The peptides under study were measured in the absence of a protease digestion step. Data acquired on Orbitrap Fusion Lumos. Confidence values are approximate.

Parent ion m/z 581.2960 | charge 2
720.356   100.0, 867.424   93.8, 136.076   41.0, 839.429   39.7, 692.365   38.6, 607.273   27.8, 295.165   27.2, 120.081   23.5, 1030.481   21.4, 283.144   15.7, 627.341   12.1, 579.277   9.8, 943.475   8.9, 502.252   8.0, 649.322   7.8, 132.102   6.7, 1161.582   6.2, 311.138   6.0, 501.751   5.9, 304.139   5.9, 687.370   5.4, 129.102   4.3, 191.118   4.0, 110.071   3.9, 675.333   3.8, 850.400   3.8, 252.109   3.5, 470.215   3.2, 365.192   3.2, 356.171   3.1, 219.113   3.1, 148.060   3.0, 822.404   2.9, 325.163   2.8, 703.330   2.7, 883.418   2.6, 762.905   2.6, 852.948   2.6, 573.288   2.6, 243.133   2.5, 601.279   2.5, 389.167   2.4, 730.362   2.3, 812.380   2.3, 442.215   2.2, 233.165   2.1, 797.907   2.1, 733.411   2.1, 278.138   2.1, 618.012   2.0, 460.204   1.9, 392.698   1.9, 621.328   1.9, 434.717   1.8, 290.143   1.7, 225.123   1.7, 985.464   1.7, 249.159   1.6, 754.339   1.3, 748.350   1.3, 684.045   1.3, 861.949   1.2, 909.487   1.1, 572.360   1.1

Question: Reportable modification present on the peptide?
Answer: None to report.

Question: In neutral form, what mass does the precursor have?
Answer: 1160.577 Da = 2 × (m/z − 1.00728).

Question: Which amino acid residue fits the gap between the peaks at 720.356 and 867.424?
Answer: Taking the difference yields 147.068, in agreement with phenylalanine (F), residue mass 147.068.

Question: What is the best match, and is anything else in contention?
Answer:
1) FAHNHLFYL - 0.99

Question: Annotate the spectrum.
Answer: 110.071 = Imm-H; 120.081 = Imm-F; 132.102 = y1; 136.076 = Imm-Y; 191.118 = a2; 219.113 = b2; 252.109 = HN internal; 283.144 = FY-CO internal; 295.165 = y2; 304.139 = b5++; 311.138 = FY internal; 356.171 = b3; 365.192 = NHL internal; 389.167 = HNH internal; 460.204 = AHNH internal; 470.215 = b4; 502.252 = HNHL internal; 579.277 = a5; 607.273 = b5; 692.365 = a6; 703.330 = b6-NH3; 720.356 = b6; 839.429 = a7; 850.400 = b7-NH3; 867.424 = b7; 943.475 = y7; 1030.481 = b8; 1161.582 = p

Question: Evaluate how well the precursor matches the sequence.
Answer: Taking 581.2956 as the calculated m/z, the error equals +0.6 ppm.

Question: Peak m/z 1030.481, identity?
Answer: You are looking at b8 at m/z 1030.481, which corresponds to the first 8 residues (FAHNHLFY), charge 1+.